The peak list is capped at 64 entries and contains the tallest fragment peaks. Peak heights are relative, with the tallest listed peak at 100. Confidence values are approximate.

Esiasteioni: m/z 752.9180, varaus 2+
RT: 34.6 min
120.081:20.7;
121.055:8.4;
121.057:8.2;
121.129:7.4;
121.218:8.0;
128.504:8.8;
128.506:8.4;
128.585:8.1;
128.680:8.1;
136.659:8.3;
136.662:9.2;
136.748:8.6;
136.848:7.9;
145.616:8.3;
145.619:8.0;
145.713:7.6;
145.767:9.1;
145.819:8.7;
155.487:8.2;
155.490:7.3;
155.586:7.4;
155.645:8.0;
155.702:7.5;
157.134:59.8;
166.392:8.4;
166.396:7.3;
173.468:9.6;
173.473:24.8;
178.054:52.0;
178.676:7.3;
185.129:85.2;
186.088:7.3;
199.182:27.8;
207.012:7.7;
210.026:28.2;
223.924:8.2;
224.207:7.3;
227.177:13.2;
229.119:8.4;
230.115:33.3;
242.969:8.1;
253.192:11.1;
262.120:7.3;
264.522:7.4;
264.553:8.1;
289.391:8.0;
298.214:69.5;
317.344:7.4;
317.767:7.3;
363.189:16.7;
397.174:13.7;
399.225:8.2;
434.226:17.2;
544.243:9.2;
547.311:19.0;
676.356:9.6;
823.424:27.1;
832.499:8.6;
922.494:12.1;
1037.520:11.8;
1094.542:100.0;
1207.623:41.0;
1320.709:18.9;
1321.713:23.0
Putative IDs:
1) AILLGDVFELATDK (99%)
Modified residues: none; Chemical formula: C69H113N15O22; Calculated mass: 1503.8185 Da; Mass error: +2.0 ppm; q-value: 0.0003; Neutral mass: 1503.821 Da; Stretches of unproven order: A1-I2, T12-K14
Assigned peaks: 1094.542 y10, 185.129 b2, 298.214 b3, 157.134 a2, 1207.623 y11, 199.182 int(IL-CO), 823.424 y7, 1321.713 y12 isotope, 120.081 immonium F, 547.311 y5, 1320.709 y12, 434.226 y4, 363.189 y3, 227.177 int(IL), 922.494 y8, 1037.520 y9, 676.356 y6, 399.225 int(LLGD)

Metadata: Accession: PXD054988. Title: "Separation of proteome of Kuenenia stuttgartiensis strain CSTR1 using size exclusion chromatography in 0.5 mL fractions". The sample originates from Candidatus Kuenenia stuttgartensis. Recorded for this sample: run type: fraction series; strain: CSTR1; material: cell extract; extract: size exclusion fraction F3 (0.5 mL); fraction: F3. Enzyme: trypsin. Instrument: Orbitrap Fusion (fragmentation by HCD).